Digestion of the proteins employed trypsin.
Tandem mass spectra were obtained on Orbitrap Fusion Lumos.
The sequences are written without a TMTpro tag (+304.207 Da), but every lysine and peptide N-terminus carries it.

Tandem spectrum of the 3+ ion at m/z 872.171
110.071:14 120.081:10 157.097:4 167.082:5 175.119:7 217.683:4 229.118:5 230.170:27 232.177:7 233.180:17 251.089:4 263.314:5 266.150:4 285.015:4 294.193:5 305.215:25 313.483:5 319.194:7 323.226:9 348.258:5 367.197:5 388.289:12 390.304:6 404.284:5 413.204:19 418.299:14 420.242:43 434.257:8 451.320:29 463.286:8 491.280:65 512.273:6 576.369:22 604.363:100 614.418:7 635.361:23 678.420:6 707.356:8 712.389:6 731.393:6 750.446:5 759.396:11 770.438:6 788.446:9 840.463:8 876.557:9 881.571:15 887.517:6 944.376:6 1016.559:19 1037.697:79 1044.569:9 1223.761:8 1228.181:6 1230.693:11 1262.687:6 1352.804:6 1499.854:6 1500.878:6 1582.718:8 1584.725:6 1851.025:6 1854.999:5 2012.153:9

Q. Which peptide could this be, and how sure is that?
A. {"DAIPSVEVFEGEPGKK": "99%"}

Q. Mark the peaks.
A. 120.081 [Imm-F] | 229.118 [internal-VE] | 305.215 [tag ion] | 413.204 [internal-PSVE] | 420.242 [b1] | 451.320 [y1] | 463.286 [a2] | 491.280 [b2] | 512.273 [internal-PSVEV] | 576.369 [a3] | 604.363 [b3] | 750.446 [y8^2+] | 770.438 [b5-H2O] | 788.446 [b5] | 887.517 [b6] | 1016.559 [b7] | 1037.697 [y4] | 1223.761 [y6] | 1262.687 [b9] | 1352.804 [y7]